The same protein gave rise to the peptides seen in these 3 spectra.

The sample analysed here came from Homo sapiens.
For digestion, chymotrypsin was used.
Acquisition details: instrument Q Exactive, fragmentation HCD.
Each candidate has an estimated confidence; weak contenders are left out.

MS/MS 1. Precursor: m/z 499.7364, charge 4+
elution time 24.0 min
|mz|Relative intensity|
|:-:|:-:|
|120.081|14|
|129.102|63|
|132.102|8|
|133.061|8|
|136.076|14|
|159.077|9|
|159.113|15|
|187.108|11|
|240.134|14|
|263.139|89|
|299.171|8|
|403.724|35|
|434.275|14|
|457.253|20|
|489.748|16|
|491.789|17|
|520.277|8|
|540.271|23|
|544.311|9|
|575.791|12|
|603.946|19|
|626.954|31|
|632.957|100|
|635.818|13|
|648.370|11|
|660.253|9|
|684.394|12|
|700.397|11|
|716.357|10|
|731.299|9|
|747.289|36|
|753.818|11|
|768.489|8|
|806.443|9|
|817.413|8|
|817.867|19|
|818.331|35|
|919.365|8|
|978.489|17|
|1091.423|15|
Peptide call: VSDREGSDATGDGTKEKPF
Probability correct: 99%
Fragment matches:
imm. F: 120.081
internal-TG: 159.077
a2: 159.113
b2: 187.108
y2: 263.139
y7(2+): 403.724
y9(2+): 489.748
y4: 520.277
y10(2+): 540.271
y11(2+): 575.791
y17(3+): 603.946
y18(3+): 632.957
y5: 648.370
y7: 806.443
y9: 978.489

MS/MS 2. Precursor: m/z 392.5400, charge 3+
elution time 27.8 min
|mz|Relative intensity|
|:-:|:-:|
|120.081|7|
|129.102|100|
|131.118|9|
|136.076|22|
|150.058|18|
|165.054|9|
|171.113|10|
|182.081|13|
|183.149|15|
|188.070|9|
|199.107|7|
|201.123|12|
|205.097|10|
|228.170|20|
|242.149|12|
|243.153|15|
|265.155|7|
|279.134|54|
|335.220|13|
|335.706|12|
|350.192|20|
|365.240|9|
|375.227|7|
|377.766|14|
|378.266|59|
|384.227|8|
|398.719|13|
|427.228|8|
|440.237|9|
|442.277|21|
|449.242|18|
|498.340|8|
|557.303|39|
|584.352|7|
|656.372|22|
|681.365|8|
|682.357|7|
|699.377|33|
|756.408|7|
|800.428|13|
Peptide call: KREGIDPTPY
Probability correct: 99%
Fragment matches:
imm. Y: 136.076
y1: 182.081
y2: 279.134
b6(2+): 350.192
b7(2+): 398.719
b8-H2O(2+): 440.237
b8(2+): 449.242
b5: 584.352
b6-H2O: 681.365
b6-NH3: 682.357
b6: 699.377

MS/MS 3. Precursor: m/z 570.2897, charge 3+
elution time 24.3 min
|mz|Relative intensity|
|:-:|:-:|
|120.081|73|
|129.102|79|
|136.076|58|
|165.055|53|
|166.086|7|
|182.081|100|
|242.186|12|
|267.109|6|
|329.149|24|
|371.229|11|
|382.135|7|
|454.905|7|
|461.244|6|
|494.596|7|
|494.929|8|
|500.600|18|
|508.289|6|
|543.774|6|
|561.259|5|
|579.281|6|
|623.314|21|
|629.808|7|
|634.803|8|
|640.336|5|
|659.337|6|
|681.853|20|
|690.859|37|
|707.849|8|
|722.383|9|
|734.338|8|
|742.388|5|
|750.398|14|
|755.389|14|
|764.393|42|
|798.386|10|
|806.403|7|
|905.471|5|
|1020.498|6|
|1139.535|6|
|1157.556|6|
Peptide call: LKEHDVKKEDGTFY
Probability correct: 99%
Fragment matches:
imm. F: 120.081
imm. Y: 136.076
y1: 182.081
b2: 242.186
internal-EH: 267.109
y2: 329.149
b3: 371.229
internal-EHD: 382.135
b4: 508.289
y9(2+): 543.774
b5: 623.314
b11(2+): 640.336
b12-H2O(2+): 681.853
b12(2+): 690.859
b6: 722.383
y12(2+): 734.338
b13-H2O(2+): 755.389
b13(2+): 764.393
y13(2+): 798.386

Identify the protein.
Asparagine--tRNA ligase, cytoplasmic (NARS1, O43776).

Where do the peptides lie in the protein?
VSDREGSDATGDGTKEKPF (8-26), LKEHDVKKEDGTFY (400-413), KREGIDPTPY (490-499).

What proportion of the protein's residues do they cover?
The coverage comes to 43 of 548 residues, or 8%.